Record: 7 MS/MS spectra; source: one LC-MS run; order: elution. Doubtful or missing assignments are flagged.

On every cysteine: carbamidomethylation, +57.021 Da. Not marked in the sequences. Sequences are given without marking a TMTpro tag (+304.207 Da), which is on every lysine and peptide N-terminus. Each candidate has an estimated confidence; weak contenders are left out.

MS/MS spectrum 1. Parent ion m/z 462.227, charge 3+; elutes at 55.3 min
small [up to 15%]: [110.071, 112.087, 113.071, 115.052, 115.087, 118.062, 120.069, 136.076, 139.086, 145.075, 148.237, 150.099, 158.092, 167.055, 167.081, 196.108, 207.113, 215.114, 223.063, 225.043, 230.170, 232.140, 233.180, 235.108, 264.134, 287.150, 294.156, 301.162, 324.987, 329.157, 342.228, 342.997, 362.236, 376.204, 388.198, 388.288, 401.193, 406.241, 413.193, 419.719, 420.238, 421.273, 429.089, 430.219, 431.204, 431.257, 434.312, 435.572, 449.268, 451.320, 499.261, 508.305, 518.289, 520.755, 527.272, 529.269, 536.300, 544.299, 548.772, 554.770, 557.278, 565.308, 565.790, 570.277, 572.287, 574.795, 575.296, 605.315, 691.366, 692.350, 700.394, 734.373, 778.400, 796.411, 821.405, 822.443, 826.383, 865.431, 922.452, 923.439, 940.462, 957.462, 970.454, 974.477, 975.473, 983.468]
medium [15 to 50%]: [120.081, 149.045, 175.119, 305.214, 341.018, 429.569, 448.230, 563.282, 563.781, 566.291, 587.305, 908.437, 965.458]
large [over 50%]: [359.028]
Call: unassigned

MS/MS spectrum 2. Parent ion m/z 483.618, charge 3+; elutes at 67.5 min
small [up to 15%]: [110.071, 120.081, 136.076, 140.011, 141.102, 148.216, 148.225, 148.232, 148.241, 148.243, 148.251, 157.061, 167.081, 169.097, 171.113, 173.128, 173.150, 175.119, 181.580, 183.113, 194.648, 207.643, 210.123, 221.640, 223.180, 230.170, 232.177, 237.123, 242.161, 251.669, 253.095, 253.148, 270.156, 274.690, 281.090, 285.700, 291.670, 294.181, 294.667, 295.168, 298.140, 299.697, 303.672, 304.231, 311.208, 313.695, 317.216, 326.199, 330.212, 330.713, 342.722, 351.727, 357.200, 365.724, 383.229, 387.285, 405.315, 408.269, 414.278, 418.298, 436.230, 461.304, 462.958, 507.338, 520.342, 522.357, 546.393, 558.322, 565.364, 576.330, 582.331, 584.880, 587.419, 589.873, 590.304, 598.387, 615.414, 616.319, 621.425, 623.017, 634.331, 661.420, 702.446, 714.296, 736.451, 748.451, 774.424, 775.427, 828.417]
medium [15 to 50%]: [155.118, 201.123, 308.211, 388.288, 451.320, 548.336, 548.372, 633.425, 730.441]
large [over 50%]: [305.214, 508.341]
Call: GDVHDIGK
ID confidence: about even
Peak assignments: 110.071 Imm-H, 305.214 cleaved tag, 357.200 b4 2+, 451.320 y1, 508.341 y2, 548.336 a3, 558.322 b3-H2O, 576.330 b3, 621.425 y3, 736.451 y4, 828.417 b5

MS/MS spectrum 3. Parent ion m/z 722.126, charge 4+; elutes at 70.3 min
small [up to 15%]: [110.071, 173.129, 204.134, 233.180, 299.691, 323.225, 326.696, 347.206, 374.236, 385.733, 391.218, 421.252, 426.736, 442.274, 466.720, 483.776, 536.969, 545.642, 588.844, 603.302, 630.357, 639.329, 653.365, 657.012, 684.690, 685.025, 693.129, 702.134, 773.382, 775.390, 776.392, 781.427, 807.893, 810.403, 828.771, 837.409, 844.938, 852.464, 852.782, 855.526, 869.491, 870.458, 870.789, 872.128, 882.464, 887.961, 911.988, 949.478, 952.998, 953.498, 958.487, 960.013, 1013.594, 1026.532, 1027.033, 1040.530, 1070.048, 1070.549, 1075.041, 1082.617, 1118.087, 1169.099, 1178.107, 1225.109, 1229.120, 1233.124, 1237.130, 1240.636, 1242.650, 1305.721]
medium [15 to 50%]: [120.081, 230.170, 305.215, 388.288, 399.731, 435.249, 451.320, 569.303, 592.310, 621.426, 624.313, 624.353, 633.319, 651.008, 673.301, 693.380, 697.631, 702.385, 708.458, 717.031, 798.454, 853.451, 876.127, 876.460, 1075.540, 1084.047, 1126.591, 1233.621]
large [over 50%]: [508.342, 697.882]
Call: HRAEAPPLEREDS[Phospho]GTFSLGK
ID confidence: highly likely
Peak assignments: 110.071 Imm-H, 120.081 Imm-F, 299.691 b2 2+, 305.215 cleaved tag, 326.696 b3-NH3 2+, 391.218 b4-NH3 2+, 399.731 b4 2+, 426.736 b5-NH3 2+, 435.249 b5 2+, 442.274 b1, 451.320 y1, 483.776 b6 2+, 508.342 y2, 569.303 b12 3+, 588.844 b8 2+, 621.426 y3, 653.365 b9 2+, 697.631 p-H3PO4 4+, 697.882 p-H3PO4 4+ isotope, 708.458 y4, 781.427 b4-NH3, 798.454 b4, 844.938 b12-NH3 2+, 852.464 b5-NH3, 853.451 b12 2+, 855.526 y5, 869.491 b5, 887.961 b13-H3PO4 2+, 960.013 y15-H3PO4 2+, 1013.594 y7, 1040.530 b16-H3PO4 2+, 1082.617 y8-H3PO4, 1084.047 b17-H3PO4 2+, 1169.099 b19-H3PO4 2+, 1305.721 b9

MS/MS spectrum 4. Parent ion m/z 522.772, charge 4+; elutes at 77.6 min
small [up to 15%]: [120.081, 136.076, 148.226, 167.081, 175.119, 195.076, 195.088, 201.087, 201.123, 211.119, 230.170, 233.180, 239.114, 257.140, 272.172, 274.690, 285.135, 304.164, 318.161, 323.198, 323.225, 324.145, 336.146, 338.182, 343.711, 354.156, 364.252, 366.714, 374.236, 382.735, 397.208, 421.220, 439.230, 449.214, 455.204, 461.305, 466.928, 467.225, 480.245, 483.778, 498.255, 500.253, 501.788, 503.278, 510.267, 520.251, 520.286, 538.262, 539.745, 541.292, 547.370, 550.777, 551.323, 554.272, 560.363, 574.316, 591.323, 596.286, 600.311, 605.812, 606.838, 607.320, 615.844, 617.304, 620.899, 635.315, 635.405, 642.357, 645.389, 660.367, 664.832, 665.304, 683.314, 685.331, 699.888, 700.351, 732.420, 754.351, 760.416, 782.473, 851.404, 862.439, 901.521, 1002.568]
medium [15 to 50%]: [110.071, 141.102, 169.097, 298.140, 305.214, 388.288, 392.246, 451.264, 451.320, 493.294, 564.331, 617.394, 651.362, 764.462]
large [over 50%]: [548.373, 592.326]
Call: SEAPAEVTHFS[Phospho]PK
ID confidence: almost certain
Peak assignments: 110.071 Imm-H, 120.081 Imm-F, 141.102 internal-AP-CO, 169.097 internal-AP, 201.087 internal-EA, 201.123 internal-VT, 211.119 internal-TH-CO, 239.114 internal-TH, 257.140 internal-HF-CO, 274.690 y2 2+, 285.135 internal-HF, 298.140 internal-EAP, 305.214 cleaved tag, 338.182 internal-VTH, 364.252 a1, 382.735 y4-H3PO4 2+, 392.246 b1, 397.208 internal-PAEV, 451.264 y5-H3PO4 2+, 451.320 y1, 467.225 internal-EVTH, 493.294 a2, 498.255 internal-PAEVT, 500.253 y5 2+, 501.788 y6-H3PO4 2+, 503.278 b2-H2O, 548.373 y2, 550.777 y6 2+, 551.323 y7-H3PO4 2+, 564.331 a3, 574.316 b3-H2O, 592.326 b3, 600.311 y7 2+, 615.844 y8-H3PO4 2+, 617.394 y3-H3PO4, 635.315 internal-PAEVTH, 651.362 y9-H3PO4 2+, 664.832 y8 2+, 699.888 y10-H3PO4 2+, 700.351 y9 2+, 732.420 a5, 760.416 b5, 764.462 y4-H3PO4, 862.439 y4, 901.521 y5-H3PO4, 1002.568 y6-H3PO4

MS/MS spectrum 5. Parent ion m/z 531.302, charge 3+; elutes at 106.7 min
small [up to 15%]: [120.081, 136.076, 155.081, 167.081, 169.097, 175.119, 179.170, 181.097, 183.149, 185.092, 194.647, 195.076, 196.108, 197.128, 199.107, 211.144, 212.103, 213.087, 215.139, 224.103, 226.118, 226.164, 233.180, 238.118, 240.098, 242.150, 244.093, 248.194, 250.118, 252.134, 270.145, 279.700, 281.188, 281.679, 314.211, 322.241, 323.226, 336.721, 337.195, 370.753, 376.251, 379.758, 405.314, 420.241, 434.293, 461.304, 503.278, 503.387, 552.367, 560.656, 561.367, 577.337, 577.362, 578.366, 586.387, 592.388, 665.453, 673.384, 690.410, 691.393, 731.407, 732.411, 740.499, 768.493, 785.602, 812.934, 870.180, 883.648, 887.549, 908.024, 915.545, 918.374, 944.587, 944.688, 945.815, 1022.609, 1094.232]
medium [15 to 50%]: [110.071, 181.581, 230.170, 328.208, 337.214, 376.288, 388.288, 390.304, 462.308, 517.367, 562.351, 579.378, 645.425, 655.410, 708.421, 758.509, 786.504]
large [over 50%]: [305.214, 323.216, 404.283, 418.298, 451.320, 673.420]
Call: VIS[Phospho]SIEQK
ID confidence: more likely than not
Runners-up: VISS[Phospho]IEQK [less likely]; VLS[Phospho]SIEQK [less likely]
Peak assignments for the first candidate: 226.164 y1 2+, 281.679 y2-NH3 2+, 305.214 cleaved tag, 376.288 a1, 404.283 b1, 434.293 y1-NH3, 451.320 y1, 517.367 b2, 561.367 y2-H2O, 562.351 y2-NH3, 579.378 y2, 586.387 b3-H3PO4, 673.420 b4-H3PO4, 690.410 y3-H2O, 691.393 y3-NH3, 708.421 y3, 786.504 b5-H3PO4, 915.545 b6-H3PO4

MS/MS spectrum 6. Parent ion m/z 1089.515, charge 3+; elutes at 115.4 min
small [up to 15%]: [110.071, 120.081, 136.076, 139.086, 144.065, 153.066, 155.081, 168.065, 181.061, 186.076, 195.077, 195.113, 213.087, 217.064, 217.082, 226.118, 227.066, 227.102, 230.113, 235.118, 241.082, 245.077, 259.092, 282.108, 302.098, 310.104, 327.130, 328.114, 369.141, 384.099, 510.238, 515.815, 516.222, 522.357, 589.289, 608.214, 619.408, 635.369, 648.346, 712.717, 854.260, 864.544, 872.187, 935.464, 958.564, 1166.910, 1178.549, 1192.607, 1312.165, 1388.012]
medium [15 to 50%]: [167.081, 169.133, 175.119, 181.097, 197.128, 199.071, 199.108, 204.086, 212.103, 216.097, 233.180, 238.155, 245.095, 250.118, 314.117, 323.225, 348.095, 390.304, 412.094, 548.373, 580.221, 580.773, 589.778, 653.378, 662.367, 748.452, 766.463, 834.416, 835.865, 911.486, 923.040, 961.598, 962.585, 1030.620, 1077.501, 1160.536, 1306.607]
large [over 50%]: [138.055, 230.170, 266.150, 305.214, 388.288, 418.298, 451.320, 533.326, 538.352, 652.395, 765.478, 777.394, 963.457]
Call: LDEDYEEEDEEEESLM[Oxidation]WRAPK
ID confidence: highly likely
Peak assignments: 136.076 Imm-Y, 305.214 cleaved tag, 390.304 a1, 418.298 b1, 451.320 y1, 533.326 b2, 548.373 y2, 619.408 y3, 662.367 b3, 777.394 b4, 961.598 y5

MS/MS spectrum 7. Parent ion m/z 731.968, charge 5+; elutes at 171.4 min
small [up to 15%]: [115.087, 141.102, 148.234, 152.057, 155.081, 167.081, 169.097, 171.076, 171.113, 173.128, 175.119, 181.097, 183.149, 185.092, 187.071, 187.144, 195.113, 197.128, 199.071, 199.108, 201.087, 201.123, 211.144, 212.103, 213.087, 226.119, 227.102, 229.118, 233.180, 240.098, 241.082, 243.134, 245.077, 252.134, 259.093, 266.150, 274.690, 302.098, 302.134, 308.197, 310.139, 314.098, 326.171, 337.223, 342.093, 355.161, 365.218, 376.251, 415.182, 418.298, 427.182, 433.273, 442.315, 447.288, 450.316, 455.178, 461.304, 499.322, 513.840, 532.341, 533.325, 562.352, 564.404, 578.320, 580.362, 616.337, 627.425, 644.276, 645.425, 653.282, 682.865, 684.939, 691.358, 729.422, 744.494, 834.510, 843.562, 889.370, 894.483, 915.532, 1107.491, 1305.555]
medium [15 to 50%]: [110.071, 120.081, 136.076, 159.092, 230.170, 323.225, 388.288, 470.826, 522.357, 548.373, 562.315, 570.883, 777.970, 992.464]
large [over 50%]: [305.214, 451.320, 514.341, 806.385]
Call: AADEDWDS[Phospho]ELEDDLLGEDLLSGKK
ID confidence: almost certain
Peak assignments: 159.092 Imm-W, 302.098 internal-GED, 305.214 cleaved tag, 376.251 b1, 415.182 internal-LGED, 442.315 y2 2+, 447.288 b2, 451.320 y1, 470.826 y3 2+, 514.341 y4 2+, 562.315 b3, 570.883 y5 2+, 627.425 y6 2+, 684.939 y7 2+, 691.358 b4, 777.970 y9 2+, 806.385 b5, 834.510 y10 2+, 992.464 b6, 1107.491 b7, 1305.555 b9-H3PO4

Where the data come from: The biological source of the sample is Homo sapiens. Recorded for this sample: material: cortical organoids. The protease here was trypsin. Fragmentation by HCD; spectra measured on Orbitrap Fusion Lumos.